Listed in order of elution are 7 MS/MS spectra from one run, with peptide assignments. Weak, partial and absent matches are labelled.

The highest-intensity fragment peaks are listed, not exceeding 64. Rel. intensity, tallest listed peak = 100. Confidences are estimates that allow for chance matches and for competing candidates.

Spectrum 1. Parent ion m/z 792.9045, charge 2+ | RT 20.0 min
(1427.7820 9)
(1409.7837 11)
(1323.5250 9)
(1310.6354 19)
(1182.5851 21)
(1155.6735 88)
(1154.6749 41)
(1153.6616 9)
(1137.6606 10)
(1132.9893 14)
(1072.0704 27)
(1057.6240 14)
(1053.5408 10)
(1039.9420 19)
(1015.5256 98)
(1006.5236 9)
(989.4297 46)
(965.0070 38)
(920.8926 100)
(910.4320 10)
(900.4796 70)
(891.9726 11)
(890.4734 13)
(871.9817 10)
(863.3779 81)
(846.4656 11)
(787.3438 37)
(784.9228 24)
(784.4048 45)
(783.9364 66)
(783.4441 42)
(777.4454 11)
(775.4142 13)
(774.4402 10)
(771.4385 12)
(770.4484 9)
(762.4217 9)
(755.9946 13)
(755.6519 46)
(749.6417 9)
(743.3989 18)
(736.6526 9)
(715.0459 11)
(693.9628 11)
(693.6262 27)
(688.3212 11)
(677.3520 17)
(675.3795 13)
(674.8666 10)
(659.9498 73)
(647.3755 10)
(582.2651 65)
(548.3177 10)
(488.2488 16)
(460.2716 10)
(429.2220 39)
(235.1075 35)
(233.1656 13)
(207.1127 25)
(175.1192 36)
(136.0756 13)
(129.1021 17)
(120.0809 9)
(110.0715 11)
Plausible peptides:
  YREILSQYEQQK - 90%
PTMs: none | Monoisotopic mass: 1583.7944 Da | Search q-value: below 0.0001
Assignments: 129.1021: y(1)-H2O; 136.0756: imm Y; 675.3795: b(5); 762.4217: b(6); 784.4048: precursor-NH3++; 890.4734: b(7); 910.4320: y(7); 1053.5408: b(8); 1182.5851: b(9); 1310.6354: b(10)

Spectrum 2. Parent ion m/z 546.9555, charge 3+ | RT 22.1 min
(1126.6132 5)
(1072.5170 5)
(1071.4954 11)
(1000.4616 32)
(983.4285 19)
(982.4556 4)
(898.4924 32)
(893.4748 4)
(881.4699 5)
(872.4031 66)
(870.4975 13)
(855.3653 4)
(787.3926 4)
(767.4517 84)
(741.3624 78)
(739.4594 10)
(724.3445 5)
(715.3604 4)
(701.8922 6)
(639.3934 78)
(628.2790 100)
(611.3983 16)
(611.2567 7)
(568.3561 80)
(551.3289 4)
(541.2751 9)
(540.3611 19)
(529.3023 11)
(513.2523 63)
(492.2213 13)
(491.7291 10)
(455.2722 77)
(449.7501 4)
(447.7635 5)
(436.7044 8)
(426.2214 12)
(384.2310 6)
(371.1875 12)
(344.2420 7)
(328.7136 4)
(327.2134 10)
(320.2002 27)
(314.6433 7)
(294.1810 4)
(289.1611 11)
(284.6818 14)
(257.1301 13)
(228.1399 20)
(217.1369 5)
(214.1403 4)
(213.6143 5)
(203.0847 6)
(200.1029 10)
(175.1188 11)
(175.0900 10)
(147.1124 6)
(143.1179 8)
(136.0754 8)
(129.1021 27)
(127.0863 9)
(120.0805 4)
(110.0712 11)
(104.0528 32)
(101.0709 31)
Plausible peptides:
  RAVQLAQMLDSHNR - 99%
PTMs: none | Monoisotopic mass: 1637.8420 Da | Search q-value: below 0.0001
Assignments: 101.0709: imm Q; 104.0528: imm M; 110.0712: imm H; 175.1188: y(1); 200.1029: internal AQ; 213.6143: y(3)++; 228.1399: b(4)++; 257.1301: y(4)++; 284.6818: b(5)++; 289.1611: y(2); 314.6433: y(5)++; 320.2002: b(6)++; 327.2134: b(3); 371.1875: y(6)++; 384.2310: b(7)++; 426.2214: y(3); 436.7044: y(7)++; 449.7501: b(8)++; 455.2722: b(4); 491.7291: y(8)-H2O++; 492.2213: y(8)-NH3++; 513.2523: y(4); 540.3611: a(5); 541.2751: precursor-NH3+++; 551.3289: b(5)-NH3; 568.3561: b(5); 611.2567: y(5)-NH3; 611.3983: a(6); 628.2790: y(5); 639.3934: b(6); 739.4594: a(7); 741.3624: y(6); 767.4517: b(7); 870.4975: a(8); 872.4031: y(7); 881.4699: b(8)-NH3; 898.4924: b(8); 982.4556: y(8)-H2O; 983.4285: y(8)-NH3; 1000.4616: y(8); 1071.4954: y(9); 1126.6132: b(10)

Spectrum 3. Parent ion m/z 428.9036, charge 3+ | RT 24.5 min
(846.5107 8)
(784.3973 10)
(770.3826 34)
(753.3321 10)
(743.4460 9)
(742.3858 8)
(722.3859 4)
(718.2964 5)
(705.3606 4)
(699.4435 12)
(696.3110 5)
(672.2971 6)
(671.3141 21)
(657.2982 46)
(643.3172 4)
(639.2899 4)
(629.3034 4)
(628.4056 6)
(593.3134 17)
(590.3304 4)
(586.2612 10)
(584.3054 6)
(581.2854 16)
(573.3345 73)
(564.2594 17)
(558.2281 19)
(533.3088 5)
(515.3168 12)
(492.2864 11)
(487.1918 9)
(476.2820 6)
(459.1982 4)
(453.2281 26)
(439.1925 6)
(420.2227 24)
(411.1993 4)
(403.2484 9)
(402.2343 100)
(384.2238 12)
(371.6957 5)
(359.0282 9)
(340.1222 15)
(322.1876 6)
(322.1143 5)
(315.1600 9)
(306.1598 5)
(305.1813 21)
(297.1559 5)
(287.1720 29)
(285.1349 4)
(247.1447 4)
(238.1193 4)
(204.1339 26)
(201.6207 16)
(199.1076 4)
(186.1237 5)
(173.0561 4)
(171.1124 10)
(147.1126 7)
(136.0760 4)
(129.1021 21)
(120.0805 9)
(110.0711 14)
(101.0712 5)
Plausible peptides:
  VSDHFAIIPTGK - 99%
PTMs: none | Monoisotopic mass: 1283.6874 Da | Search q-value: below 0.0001
Assignments: 110.0711: imm H; 120.0805: imm F; 129.1021: y(1)-H2O; 147.1126: y(1); 171.1124: internal PT-CO; 186.1237: y(2)-H2O; 199.1076: internal PT; 201.6207: y(4)++; 204.1339: y(2); 285.1349: internal HF; 287.1720: y(3)-H2O; 305.1813: y(3); 322.1143: internal SDH-H2O; 340.1222: internal SDH; 384.2238: y(4)-H2O; 402.2343: y(4); 411.1993: a(4); 439.1925: b(4); 487.1918: internal SDHF; 492.2864: y(9)++; 515.3168: y(5); 584.3054: y(11)-H2O++; 586.2612: b(5); 593.3134: y(11)++; 628.4056: y(6); 629.3034: a(6); 639.2899: b(6)-H2O; 657.2982: b(6); 699.4435: y(7); 742.3858: a(7); 770.3826: b(7); 846.5107: y(8)
Probable second peptide in the scan: KQYLGDQFRM, 3+, precursor 429.22. Ions: 306.1598: y(2); 420.2227: b(3); 453.2281: y(3); 533.3088: b(4); 581.2854: y(4); 590.3304: b(5); 696.3110: y(5); 705.3606: b(6); 753.3321: y(6)

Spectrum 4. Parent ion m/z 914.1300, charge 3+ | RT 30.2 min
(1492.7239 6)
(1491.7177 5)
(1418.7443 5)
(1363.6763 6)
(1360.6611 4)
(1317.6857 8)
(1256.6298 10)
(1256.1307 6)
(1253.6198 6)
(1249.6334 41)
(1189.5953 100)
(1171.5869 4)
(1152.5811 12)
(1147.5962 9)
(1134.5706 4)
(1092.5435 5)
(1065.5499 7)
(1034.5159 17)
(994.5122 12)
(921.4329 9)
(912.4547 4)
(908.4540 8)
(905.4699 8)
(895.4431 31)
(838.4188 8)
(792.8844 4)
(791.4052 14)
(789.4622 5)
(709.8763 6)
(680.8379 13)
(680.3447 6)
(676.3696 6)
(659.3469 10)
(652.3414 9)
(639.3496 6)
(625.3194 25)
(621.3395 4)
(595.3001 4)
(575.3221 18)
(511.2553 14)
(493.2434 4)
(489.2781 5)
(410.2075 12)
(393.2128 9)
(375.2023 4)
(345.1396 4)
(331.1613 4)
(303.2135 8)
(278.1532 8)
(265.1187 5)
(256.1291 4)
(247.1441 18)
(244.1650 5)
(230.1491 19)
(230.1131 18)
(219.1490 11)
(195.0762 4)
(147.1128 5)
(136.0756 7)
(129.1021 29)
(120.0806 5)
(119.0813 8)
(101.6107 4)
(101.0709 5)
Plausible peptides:
  TQTAEKDFILTDQPSAVGWYADRK - 90%
PTMs: none | Monoisotopic mass: 2739.3504 Da | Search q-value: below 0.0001
Assignments: 101.0709: imm Q; 120.0806: imm F; 129.1021: y(1)-H2O; 136.0756: imm Y; 147.1128: y(1); 230.1131: b(2); 256.1291: internal PSA; 303.2135: y(2); 331.1613: b(3); 345.1396: internal TDQ; 489.2781: y(4); 625.3194: y(11)++; 652.3414: y(5); 680.3447: y(12)-H2O++; 680.8379: y(12)-NH3++; 838.4188: y(6); 895.4431: y(7); 908.4540: precursor-NH3+++; 921.4329: b(8); 994.5122: y(8); 1034.5159: b(9); 1065.5499: y(9); 1134.5706: y(10)-H2O; 1147.5962: b(10); 1152.5811: y(10); 1249.6334: y(11); 1256.1307: y(22)++; 1256.6298: y(22)++ iso1; 1360.6611: y(12)-NH3; 1363.6763: b(12); 1492.7239: y(13)

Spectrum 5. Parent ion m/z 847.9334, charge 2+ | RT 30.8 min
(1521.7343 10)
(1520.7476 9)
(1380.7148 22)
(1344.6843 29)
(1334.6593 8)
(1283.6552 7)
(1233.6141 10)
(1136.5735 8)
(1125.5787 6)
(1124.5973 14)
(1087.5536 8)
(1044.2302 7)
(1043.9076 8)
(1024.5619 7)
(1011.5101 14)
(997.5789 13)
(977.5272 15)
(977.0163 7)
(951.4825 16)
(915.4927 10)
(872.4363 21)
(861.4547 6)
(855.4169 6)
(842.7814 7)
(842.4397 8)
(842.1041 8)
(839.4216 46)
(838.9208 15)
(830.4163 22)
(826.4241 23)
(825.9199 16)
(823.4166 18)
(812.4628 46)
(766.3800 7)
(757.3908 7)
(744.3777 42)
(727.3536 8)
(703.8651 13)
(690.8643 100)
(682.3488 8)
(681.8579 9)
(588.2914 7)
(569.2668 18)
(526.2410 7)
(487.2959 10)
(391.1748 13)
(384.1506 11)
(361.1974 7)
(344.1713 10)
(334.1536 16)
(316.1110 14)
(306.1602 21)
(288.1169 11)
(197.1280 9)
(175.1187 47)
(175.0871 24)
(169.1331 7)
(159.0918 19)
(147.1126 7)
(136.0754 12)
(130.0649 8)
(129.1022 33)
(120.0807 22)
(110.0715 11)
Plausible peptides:
  FWGYLRQPGQTWR - 99%
PTMs: none | Monoisotopic mass: 1693.8477 Da | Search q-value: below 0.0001
Assignments: 120.0807: imm F; 136.0754: imm Y; 159.0918: imm W; 175.1187: y(1); 306.1602: a(2); 334.1536: b(2); 344.1713: y(2)-NH3; 361.1974: y(2); 391.1748: b(3); 727.3536: y(6)-NH3; 744.3777: y(6); 823.4166: b(6); 838.9208: precursor-H2O++; 839.4216: precursor-NH3++; 855.4169: y(7)-NH3; 872.4363: y(7); 951.4825: b(7); 1011.5101: y(8)-NH3; 1087.5536: b(9)-H2O; 1124.5973: y(9)-NH3; 1233.6141: b(10); 1334.6593: b(11); 1344.6843: y(11)-NH3; 1520.7476: b(12)

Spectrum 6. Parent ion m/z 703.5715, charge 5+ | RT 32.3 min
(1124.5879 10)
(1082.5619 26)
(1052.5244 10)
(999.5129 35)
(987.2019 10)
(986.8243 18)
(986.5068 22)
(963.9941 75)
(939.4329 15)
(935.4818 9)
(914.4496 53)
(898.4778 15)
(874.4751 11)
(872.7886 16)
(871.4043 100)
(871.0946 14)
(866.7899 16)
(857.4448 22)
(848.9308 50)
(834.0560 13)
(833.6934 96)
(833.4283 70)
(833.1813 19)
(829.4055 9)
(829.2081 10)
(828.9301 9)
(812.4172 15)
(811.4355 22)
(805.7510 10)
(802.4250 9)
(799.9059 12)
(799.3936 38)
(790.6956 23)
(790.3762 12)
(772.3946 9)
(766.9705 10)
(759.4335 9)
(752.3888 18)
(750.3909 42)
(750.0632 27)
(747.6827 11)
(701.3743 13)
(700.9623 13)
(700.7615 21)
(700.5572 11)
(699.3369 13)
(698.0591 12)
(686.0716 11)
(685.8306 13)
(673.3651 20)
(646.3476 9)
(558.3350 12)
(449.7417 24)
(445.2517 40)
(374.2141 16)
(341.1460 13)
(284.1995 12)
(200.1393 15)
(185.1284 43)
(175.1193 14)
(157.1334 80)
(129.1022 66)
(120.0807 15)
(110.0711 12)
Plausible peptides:
  AIGGSRVQVADLLRPNGNLHSFEPSPQDIAAAGR - 60%
Assignments: 110.0711: imm H; 120.0807: imm F; 157.1334: a(2); 175.1193: y(1); 185.1284: b(2); 341.1460: internal PQD; 374.2141: y(4); 445.2517: y(5); 449.7417: y(9)++; 558.3350: y(6); 673.3651: y(7); 811.4355: b(23)+++; 872.7886: b(25)+++; 898.4778: y(9); 1082.5619: y(11)

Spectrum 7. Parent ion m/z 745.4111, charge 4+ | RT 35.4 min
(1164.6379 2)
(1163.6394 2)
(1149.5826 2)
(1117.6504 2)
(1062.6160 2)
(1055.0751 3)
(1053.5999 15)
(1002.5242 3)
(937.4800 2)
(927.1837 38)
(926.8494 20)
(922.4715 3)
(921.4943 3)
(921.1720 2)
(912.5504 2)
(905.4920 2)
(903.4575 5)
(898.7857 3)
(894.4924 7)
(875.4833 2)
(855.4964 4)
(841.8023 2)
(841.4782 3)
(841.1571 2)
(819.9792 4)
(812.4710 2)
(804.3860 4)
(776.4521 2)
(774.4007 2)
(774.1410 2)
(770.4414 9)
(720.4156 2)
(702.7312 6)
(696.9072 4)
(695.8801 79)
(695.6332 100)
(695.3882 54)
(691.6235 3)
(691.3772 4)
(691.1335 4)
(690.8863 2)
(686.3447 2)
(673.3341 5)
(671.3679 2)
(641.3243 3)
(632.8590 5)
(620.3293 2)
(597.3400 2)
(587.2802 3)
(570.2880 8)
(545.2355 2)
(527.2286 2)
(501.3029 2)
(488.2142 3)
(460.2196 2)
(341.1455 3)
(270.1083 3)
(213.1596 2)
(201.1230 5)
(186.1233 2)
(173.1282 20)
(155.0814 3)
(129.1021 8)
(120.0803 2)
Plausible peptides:
  SLPGCSSLKPGELAVFKANLERLPAPAGR - 90%
PTMs: none | Monoisotopic mass: 2977.6171 Da | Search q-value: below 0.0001
Assignments: 120.0803: imm F; 173.1282: a(2); 201.1230: b(2); 527.2286: b(6)-H2O; 545.2355: b(6); 597.3400: y(11)++; 632.8590: y(12)++; 696.9072: y(13)++; 702.7312: y(20)+++; 770.4414: y(14)++; 819.9792: y(15)++; 841.1571: y(24)+++; 855.4964: y(16)++; 875.4833: y(25)+++; 894.4924: y(26)+++; 926.8494: y(27)+++; 927.1837: y(27)+++ iso1; 1053.5999: y(20)++; 1062.6160: y(10)-NH3; 1117.6504: y(21)++

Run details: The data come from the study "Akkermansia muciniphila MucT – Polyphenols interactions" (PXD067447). This sample is of Akkermansia muciniphila ATCC BAA-835 origin. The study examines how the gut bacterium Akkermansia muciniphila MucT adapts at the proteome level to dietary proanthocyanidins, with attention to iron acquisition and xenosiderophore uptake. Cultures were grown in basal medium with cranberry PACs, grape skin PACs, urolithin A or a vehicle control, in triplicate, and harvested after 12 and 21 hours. Sample conditions: strain: MucT (ATCC BAA-835); material: cells; medium: basal medium; treatment: vehicle control; time: 21 h. Protein digestion was performed with trypsin. Run on Orbitrap Exploris 480, fragmented with HCD.